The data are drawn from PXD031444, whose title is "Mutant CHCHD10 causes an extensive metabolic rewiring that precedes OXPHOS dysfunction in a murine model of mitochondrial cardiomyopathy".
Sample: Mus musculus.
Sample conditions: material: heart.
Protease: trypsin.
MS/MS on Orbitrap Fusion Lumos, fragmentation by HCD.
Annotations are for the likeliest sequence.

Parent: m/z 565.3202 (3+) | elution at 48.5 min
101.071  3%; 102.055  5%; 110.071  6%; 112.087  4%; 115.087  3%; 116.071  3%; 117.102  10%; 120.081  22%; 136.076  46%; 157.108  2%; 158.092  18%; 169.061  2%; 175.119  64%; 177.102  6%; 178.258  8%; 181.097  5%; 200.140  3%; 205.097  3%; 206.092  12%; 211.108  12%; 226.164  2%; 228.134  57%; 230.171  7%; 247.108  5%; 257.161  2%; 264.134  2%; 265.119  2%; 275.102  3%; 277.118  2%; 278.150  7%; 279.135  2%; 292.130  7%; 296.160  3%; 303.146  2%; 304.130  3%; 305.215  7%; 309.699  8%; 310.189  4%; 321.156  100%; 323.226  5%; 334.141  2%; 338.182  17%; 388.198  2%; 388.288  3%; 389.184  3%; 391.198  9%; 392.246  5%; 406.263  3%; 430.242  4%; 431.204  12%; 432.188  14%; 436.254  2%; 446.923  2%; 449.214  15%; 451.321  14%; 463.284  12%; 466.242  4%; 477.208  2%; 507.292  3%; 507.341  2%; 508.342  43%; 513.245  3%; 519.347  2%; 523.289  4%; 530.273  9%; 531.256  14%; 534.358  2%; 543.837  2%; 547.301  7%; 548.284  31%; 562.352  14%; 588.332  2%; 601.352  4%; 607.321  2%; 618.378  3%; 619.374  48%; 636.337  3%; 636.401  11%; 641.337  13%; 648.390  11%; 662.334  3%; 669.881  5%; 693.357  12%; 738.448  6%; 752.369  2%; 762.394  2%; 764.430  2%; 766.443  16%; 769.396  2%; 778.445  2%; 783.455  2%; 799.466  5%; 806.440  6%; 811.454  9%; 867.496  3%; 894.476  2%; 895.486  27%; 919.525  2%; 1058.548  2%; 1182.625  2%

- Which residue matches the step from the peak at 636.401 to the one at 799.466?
  Observed 163.065, residue mass 163.063, matched to tyrosine (Y).

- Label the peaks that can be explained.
  y(1) +K(tmtpro) (451.321); y(1)++ (226.164); y(2) +G (508.342); y(3) +Q (636.401); y(4) +Y (799.466); b(1) +(tmtpro)-S (392.246); b(2) +A (463.284); b(3) +V (562.352); b(4) +G (619.374); b(5) +F (766.443); b(6) +E (895.486); b(7) +Y (1058.548); y(3)-NH3++ (310.189); a(3) (534.358); a(5) (738.448); a(6) (867.496); int AVG (228.134); int GFE (334.141); imm Q (101.071); imm E (102.055); imm F (120.081); imm Y (136.076); cleaved tag (305.215)

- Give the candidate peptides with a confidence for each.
  (tmtpro)-SAVGFEYQGK(tmtpro)
Confidence: 0.99

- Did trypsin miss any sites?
  None were missed.

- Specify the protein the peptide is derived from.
  Src substrate cortactin (Cttn, Q60598), residues 135 to 144.

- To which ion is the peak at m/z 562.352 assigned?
  For m/z 562.352, the assignment is b(3): the first 3 residues (SAV), charge 1+.

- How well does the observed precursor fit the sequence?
  theoretical_mz=565.3183; error=+3.3 ppm.